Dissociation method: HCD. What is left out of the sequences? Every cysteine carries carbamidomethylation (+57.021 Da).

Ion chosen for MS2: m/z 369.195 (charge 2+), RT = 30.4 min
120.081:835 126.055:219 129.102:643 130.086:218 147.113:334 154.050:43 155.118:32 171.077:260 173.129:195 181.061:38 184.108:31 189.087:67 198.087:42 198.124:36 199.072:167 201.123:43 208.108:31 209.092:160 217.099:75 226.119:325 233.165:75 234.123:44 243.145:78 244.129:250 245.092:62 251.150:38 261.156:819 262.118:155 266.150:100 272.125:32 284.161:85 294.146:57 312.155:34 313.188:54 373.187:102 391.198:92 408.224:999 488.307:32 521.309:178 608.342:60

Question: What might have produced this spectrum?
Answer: ESIFNK
Probability correct: 98%

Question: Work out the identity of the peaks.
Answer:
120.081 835 F immonium
126.055 219 ?
129.102 643 y1-H2O
130.086 218 y1-NH3
147.113 334 y1
154.050 43 ?
155.118 32 ?
171.077 260 ?
173.129 195 internal SI-CO
181.061 38 ?
184.108 31 ?
189.087 67 a2
198.087 42 ?
198.124 36 ?
199.072 167 b2-H2O
201.123 43 internal SI
208.108 31 ?
209.092 160 ?
217.099 75 ?
226.119 325 ?
233.165 75 ?
234.123 44 internal FN-CO
243.145 78 y2-H2O
244.129 250 y2-NH3
245.092 62 ?
251.150 38 ?
261.156 819 y2
262.118 155 internal FN
266.150 100 ?
272.125 32 ?
284.161 85 ?
294.146 57 ?
312.155 34 b3-H2O
313.188 54 ?
373.187 102 ?
391.198 92 y3-NH3
408.224 999 y3
488.307 32 ?
521.309 178 y4
608.342 60 y5

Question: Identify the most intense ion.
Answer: The signal at m/z 408.224 is annotated y3: the last 3 residues (FNK), charge 1+.

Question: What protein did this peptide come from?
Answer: Gamma-parvin (PARVG, Q9HBI0), residues 129 to 134 (other genes whose proteins hold it: 3).

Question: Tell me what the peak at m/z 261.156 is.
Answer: Peak m/z 261.156 -> y2: the last 2 residues (NK), charge 1+.

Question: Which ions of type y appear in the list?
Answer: y1, y2, y3, y4 and y5.